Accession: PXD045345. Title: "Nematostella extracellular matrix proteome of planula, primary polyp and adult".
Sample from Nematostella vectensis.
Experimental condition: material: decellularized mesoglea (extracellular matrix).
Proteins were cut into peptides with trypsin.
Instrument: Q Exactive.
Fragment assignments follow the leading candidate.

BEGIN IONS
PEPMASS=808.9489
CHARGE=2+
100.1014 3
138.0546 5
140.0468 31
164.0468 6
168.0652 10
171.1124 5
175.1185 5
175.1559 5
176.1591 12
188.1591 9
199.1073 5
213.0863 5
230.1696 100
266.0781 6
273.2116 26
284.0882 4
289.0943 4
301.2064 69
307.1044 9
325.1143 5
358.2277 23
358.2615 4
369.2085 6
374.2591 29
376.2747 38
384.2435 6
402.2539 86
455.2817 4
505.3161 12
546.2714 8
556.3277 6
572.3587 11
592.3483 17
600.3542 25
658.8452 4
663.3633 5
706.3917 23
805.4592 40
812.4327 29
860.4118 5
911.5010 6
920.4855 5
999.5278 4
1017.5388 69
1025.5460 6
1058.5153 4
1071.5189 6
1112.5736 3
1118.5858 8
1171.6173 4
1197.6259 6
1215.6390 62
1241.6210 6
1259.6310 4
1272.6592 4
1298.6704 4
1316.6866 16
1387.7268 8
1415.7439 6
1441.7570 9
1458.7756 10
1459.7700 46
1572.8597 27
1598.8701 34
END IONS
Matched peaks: 171.11 -> TP-CO internal, 199.11 -> TP internal, 213.09 -> PD internal, 230.17 -> cleaved tag, 273.21 -> a1, 301.21 -> b1, 358.26 -> y1-H2O, 374.26 -> a2, 376.27 -> y1, 384.24 -> b2-H2O, 402.25 -> b2, 505.32 -> y2, 572.36 -> a4, 592.35 -> y3, 600.35 -> b4, 658.85 -> y10(2+), 706.39 -> y4, 805.46 -> y5, 812.43 -> b6, 911.50 -> b7, 920.49 -> y6, 999.53 -> y7-H2O, 1017.54 -> y7, 1025.55 -> b8, 1112.57 -> b9, 1118.59 -> y8, 1197.63 -> y9-H2O, 1215.64 -> y9, 1241.62 -> b10, 1298.67 -> y10-H2O, 1316.69 -> y10
Proposed sequence: (tmt)-ATPTPDVNSEK(tmt) - 0.99
Mods: a TMT 6/10/11-plex tag on the N-terminus and a TMT 6/10/11-plex tag on K11
Chemical formula: C64[13C]8H119N15[15N]2O24
Calculated mass: 1615.8823 Da
Cleavages seen: 10 of 10
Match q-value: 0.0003
Protein match: ZP domain-containing protein (NEMVEDRAFT_v1g204836, A7S0C9)
Order taken from the database: none